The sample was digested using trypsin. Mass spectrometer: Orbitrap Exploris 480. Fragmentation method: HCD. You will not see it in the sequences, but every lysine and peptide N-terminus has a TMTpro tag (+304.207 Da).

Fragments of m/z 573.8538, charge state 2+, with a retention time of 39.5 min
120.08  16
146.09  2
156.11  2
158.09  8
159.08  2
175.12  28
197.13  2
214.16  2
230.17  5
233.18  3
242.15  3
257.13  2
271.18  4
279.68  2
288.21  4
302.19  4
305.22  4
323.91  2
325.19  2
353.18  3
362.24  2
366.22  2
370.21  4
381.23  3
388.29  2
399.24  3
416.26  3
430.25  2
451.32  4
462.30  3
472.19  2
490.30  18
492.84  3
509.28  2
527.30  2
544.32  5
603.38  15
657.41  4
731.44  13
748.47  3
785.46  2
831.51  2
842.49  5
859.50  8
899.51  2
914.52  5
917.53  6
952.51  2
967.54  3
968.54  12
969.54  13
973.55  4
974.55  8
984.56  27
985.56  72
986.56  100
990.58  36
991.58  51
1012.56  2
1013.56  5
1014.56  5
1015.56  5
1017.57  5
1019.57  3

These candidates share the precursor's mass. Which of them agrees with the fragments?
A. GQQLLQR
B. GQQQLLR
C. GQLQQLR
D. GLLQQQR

Candidate C, GQLQQLR. b and y ions matched in the spectrum: 7 for A, 7 for B, 11 for C and 3 for D.

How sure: 99%
Fragment matches:
- 175.12: y(1)
- 288.21: y(2)
- 416.26: y(3)
- 544.32: y(4)
- 657.41: y(5)
- 785.46: y(6)
- 362.24: b(1)
- 490.30: b(2)
- 603.38: b(3)
- 731.44: b(4)
- 859.50: b(5)
- 158.09: y(1)-NH3
- 271.18: y(2)-NH3
- 399.24: y(3)-NH3
- 527.30: y(4)-NH3
- 462.30: a(2)
- 831.51: a(5)
- 370.21: QLQ internal
- 305.22: tag ion